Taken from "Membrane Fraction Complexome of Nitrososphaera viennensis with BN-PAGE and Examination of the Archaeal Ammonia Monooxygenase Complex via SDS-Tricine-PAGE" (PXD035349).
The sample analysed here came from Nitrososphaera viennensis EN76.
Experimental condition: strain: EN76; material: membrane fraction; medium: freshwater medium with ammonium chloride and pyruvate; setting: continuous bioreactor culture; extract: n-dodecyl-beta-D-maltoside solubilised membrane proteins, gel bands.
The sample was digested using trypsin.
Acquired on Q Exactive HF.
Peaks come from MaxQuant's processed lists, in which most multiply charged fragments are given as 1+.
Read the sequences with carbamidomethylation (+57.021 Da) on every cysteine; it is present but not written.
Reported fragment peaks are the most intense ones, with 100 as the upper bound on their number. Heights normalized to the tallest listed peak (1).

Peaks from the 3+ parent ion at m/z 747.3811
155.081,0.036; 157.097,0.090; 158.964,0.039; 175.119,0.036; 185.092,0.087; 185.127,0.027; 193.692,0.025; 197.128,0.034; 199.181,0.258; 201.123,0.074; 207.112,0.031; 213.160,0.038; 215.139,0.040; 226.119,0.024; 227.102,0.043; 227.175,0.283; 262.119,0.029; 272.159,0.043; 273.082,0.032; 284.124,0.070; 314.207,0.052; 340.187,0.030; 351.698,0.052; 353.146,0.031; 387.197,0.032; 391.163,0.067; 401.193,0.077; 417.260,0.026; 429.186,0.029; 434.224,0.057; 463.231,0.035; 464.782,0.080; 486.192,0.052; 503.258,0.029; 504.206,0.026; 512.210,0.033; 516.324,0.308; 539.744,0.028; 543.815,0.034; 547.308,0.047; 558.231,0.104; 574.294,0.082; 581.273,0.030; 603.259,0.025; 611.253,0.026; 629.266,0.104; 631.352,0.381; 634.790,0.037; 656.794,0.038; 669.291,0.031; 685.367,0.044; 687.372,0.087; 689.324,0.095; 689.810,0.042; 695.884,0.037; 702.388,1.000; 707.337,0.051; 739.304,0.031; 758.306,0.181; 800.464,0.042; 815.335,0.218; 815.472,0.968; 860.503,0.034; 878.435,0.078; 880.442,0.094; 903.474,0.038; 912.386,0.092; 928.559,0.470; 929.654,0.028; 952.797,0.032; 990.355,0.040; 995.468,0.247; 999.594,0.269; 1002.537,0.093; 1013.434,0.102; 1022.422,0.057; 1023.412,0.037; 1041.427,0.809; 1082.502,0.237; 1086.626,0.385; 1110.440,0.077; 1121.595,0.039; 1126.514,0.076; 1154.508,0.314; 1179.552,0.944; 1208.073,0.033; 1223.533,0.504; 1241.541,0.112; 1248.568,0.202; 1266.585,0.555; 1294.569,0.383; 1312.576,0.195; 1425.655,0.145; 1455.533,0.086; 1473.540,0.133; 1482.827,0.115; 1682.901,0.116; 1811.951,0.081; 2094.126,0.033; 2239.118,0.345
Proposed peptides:
* FSGHEAEGPELSALIADVNRK	99%
Mods: none | Molecular formula: C97H154N28O33 | Precursor mass error: -0.8 ppm | Cleavages seen: 15 of 20 | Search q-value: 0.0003 | Source protein: tRNA (guanine(46)-N(7))-methyltransferase (NVIE_015460, A0A060HKM2) | Location: 206-226 | Species: Nitrososphaera viennensis | Residues whose order the peaks leave open: F1-H4, N19-K21
Annotation: {"155.081": "internal GP", "185.127": "internal AL", "199.181": "internal LI-CO", "201.123": "internal LS", "207.112": "a2", "227.102": "internal PE", "227.175": "internal LI", "272.159": "internal LSA", "284.124": "internal EGP", "340.187": "internal PEL", "351.698": "y6^2", "401.193": "a4", "417.260": "y3", "429.186": "b4", "464.782": "y8^2", "512.210": "b10-H2O^2", "516.324": "y4", "543.815": "y10^2", "558.231": "b5", "611.253": "b6-H2O", "629.266": "b6", "631.352": "y5", "656.794": "b13^2", "685.367": "y6-NH3", "702.388": "y6", "758.306": "b7", "815.335": "b8", "815.472": "y7", "912.386": "b9", "928.559": "y8", "999.594": "y9", "1013.434": "a10", "1023.412": "b10-H2O", "1041.427": "b10", "1086.626": "y10", "1126.514": "a11", "1154.508": "b11", "1223.533": "b12-H2O", "1241.541": "b12", "1294.569": "b13-H2O", "1312.576": "b13", "1425.655": "b14", "1482.827": "y14", "1682.901": "y16", "1811.951": "y17"}